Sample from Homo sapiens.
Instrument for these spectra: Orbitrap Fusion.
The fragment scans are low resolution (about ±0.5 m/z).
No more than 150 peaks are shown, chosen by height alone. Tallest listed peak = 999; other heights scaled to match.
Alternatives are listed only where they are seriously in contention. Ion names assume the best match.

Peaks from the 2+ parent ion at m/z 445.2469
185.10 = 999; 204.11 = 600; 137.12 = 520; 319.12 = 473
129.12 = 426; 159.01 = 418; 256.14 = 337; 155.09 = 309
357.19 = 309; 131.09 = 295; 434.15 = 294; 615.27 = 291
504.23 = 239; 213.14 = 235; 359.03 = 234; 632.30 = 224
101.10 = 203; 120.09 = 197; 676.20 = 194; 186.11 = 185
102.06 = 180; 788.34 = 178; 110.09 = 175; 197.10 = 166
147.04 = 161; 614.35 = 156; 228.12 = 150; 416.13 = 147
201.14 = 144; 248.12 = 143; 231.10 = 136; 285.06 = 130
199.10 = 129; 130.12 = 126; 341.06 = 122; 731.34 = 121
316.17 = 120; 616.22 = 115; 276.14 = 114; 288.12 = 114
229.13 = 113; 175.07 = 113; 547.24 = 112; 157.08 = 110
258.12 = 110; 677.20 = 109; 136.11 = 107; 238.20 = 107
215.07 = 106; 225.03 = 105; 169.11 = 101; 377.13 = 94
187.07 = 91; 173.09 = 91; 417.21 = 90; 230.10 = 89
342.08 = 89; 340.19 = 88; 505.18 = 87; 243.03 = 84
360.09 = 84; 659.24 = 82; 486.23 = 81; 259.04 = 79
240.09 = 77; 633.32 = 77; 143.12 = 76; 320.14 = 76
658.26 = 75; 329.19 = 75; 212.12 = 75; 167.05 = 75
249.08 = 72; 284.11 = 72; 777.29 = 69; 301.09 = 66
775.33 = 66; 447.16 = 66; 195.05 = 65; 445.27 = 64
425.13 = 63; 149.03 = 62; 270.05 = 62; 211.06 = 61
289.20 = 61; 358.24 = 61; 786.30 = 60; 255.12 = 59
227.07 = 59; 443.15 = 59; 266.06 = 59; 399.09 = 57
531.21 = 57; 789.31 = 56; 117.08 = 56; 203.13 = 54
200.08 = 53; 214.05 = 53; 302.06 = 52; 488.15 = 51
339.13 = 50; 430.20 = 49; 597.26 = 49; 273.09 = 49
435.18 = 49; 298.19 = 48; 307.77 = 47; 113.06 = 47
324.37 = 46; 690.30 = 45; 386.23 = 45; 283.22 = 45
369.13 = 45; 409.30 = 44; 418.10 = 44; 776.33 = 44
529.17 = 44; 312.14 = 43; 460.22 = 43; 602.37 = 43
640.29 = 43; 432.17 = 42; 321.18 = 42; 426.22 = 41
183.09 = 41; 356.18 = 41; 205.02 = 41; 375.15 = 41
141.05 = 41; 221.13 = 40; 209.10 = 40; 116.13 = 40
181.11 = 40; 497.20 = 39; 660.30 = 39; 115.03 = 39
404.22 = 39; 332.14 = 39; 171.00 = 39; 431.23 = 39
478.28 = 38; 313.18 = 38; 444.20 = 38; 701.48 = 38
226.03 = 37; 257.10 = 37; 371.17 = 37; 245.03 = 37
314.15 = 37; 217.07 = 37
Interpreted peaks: 155.09 [y1] | 256.14 [y2] | 357.19 [y3] | 504.23 [y4] | 632.30 [y5] | 731.34 [y6] | 788.34 [y7] | 159.01 [b2] | 258.12 [b3] | 386.23 [b4] | 137.12 [y1-H2O] | 339.13 [y3-H2O] | 340.19 [y3-NH3] | 486.23 [y4-H2O] | 615.27 [y5-NH3] | 141.05 [b2-H2O] | 240.09 [b3-H2O] | 369.13 [b4-NH3] | 131.09 [a2] | 120.09 [Imm-F] | 358.24 [y3 13C] | 505.18 [y4 13C] | 633.32 [y5 13C] | 789.31 [y7 13C]
Best hit: TGVQFTTK(+8) (high)
Mods: a heavy SILAC label on K8
Molecular formula: C33[13C]6H64N8[15N]2O13
Calculated mass: 888.4796 Da
Explained intensity: 26%
Cleavages seen: 7 of 7
From protein: Signal transducer and activator of transcription 3 (STAT3, P40763)
Observed mass: 888.479 Da